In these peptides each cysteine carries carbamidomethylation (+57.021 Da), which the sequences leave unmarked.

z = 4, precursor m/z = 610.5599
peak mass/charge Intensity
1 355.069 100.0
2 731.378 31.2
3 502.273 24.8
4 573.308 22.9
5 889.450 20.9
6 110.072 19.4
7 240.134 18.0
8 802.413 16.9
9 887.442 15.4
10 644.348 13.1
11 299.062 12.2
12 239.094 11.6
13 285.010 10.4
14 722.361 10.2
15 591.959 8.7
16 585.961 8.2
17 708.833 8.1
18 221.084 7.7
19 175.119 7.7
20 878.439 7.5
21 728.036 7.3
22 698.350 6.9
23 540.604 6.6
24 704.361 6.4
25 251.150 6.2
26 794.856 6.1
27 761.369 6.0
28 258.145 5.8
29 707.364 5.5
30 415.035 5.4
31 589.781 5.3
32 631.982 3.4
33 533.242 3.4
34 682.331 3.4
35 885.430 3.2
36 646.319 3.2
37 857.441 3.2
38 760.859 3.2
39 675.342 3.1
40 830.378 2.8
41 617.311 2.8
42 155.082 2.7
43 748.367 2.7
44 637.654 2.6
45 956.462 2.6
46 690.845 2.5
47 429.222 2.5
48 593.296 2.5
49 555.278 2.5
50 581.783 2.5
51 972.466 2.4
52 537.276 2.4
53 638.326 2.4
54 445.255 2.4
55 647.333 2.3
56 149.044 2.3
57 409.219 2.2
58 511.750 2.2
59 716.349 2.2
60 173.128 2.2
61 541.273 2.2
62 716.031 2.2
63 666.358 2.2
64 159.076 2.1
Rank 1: GSLASLHPRPGEGPGHSASAAGAQAR [0.99]
Chemical formula: C101H163N37O34 | Calculated mass: 2438.2163 Da | Precursor mass error: -2.4 ppm | Bonds covered: 15 of 25 | Neutral mass: 2438.210 Da
Assignments:
ion	m/z
y1+	175.119
y4+	445.255
y5+	502.273
y6+	573.308
y7+	644.348
y8+	731.378
y9+	802.413
y10+	889.450
y17++	760.859
y19++	887.442
y19+++	591.959
y20+++	637.654
y21+++	675.342
y22+++	704.361
y23+++	728.036
b3+	258.145
b7+	666.358
b15++	707.364
y13-H2O++	581.783
y19-H2O++	878.439
b3-H2O+	240.134
b12-NH3++	593.296
b15-H2O++	698.350
PG internal	155.082
AS internal	159.076
LH internal	251.150
ASLH internal	409.219
PRPGE internal	537.276
immonium H	110.072

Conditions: Source species: Homo sapiens. The technique used to fragment the peptides was HCD.